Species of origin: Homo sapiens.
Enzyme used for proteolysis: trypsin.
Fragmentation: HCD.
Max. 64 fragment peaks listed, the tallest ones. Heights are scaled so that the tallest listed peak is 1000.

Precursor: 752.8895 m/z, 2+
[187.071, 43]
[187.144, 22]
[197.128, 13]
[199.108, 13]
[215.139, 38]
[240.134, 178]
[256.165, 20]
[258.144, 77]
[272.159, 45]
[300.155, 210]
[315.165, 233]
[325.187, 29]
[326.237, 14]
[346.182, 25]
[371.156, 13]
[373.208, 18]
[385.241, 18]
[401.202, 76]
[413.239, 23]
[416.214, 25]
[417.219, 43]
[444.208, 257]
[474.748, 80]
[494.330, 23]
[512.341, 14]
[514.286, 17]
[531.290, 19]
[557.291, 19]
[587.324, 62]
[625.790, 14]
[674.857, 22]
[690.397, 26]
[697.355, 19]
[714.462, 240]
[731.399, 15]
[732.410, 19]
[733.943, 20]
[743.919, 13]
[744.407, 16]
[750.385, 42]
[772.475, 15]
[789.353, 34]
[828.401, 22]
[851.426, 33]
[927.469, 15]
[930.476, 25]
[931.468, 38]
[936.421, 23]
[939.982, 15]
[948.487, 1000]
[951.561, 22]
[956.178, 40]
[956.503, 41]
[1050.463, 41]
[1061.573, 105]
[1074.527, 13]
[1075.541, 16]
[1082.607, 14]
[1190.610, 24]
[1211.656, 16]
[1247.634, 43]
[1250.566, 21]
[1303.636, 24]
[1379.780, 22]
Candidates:
#1 (carb)-TLGEIPTYGLAGNR (99%)
Elemental formula: C65H105N19O22
Theoretical neutral mass: 1503.7682 Da
Error: -2.5 ppm
Backbone bonds with an ion: 9 of 13
Protein match: U4/U6.U5 tri-snRNP-associated protein 1 (SART1, O43290)
Observed mass: 1503.764 Da
Ions assigned: 948.49: y9, 444.21: b4, 315.17: b3, 300.16: int(LGE), 240.13: b2-H2O, 1061.57: y10, 474.75: y9++, 258.14: b2, 587.32: y6, 187.07: int(GE), 1247.63: y12, 417.22: y4, 750.39: y7, 931.47: y9-NH3, 851.43: y8, 930.48: y9-H2O, 346.18: y3, 416.21: a4, 1190.61: y11, 413.24: int(LGEI), 557.29: b5, 531.29: y10++, 199.11: int(PT)